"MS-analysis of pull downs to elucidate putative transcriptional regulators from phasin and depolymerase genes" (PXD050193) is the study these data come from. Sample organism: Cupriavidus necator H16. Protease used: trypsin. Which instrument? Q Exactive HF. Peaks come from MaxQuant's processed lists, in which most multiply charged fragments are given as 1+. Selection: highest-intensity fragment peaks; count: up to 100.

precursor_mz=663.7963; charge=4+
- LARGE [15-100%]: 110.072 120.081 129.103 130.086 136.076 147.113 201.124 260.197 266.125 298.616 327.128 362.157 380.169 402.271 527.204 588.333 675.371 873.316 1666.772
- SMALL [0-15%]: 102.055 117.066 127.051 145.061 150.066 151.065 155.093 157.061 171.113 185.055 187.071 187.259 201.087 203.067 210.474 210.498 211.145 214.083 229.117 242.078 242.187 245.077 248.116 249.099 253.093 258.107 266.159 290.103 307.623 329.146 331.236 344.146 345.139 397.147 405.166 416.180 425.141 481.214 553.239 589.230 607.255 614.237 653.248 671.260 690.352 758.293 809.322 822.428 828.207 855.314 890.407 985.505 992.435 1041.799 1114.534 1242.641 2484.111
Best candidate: HQNM(+15.99)SGSDIGDDHKEYFSGEAALK
Match confidence: almost certain, 99%
Mods: oxidation on M4 | Precursor error: +0.1 ppm | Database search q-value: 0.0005 | Protein's organism: Cupriavidus necator | Observed mass: 2651.156 Da
Ion assignments: 102.055 (imm. E); 110.072 (imm. H); 117.066 (int SG-CO); 120.081 (imm. F); 127.051 (int SG-H2O); 129.103 (y(1)-H2O); 130.086 (y(1)-NH3); 136.076 (imm. Y); 145.061 (int SG); 147.113 (y(1)); 171.113 (int IG); 185.055 (int SD-H2O); 187.071 (int GE); 201.087 (int EA); 201.124 (int DI-CO); 203.067 (int SD); 229.117 (int DI); 242.187 (y(2)-H2O); 248.116 (b(2)-H2O); 249.099 (b(2)-NH3); 253.093 (int DH); 258.107 (int GEA); 260.197 (y(2)); 266.125 (b(2)); 266.159 (y(5) 2+); 298.616 (b(5)-H2O 2+); 307.623 (b(5) 2+); 327.128 (b(6)-H2O 2+); 329.146 (int GEAA); 331.236 (y(3)); 345.139 (int SGEA); 362.157 (b(3)-H2O); 380.169 (b(3)); 402.271 (y(4)); 425.141 (int GDDH); 527.204 (b(4)); 588.333 (y(6)); 607.255 (b(6)-CH4SO); 614.237 (b(5)); 653.248 (b(6)-H2O); 671.260 (b(6)); 675.371 (y(7)); 690.352 (y(12) 2+); 758.293 (b(7)); 809.322 (b(8)-CH4SO); 822.428 (y(8)); 855.314 (b(8)-H2O); 873.316 (b(8)); 985.505 (y(9)); 1114.534 (y(10)); 1242.641 (y(11)); 1666.772 (y(15))